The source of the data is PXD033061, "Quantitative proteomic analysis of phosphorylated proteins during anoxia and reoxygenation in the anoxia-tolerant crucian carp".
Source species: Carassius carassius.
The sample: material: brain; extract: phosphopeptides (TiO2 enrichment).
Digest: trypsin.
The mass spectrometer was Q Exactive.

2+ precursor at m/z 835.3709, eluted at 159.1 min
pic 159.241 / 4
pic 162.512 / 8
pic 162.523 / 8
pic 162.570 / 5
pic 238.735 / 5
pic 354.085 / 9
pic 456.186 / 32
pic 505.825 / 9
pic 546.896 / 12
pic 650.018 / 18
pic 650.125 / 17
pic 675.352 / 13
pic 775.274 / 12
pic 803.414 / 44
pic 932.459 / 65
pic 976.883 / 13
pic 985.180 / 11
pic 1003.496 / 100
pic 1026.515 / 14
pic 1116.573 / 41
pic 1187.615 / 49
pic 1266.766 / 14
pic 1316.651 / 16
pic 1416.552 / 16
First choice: S(+79.97)WEALAEGAGLWGSR - secure
Mods: phosphorylation on S1
Intensity explained: 69%
Cleavages seen: 7 of 14
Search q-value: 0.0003
Precursor neutral mass: 1668.727 Da
Order not fixed by the main ion series: S1-W2, G8-A9, G10-R15
Annotated peaks:
pic 159.241 / 4 unassigned
pic 162.512 / 8 unassigned
pic 162.523 / 8 unassigned
pic 162.570 / 5 unassigned
pic 238.735 / 5 unassigned
pic 354.085 / 9 b2
pic 456.186 / 32 b4-H3PO4
pic 505.825 / 9 unassigned
pic 546.896 / 12 unassigned
pic 650.018 / 18 unassigned
pic 650.125 / 17 unassigned
pic 675.352 / 13 y6
pic 775.274 / 12 unassigned
pic 803.414 / 44 y8
pic 932.459 / 65 y9
pic 976.883 / 13 unassigned
pic 985.180 / 11 unassigned
pic 1003.496 / 100 y10
pic 1026.515 / 14 unassigned
pic 1116.573 / 41 y11
pic 1187.615 / 49 y12
pic 1266.766 / 14 unassigned
pic 1316.651 / 16 y13
pic 1416.552 / 16 unassigned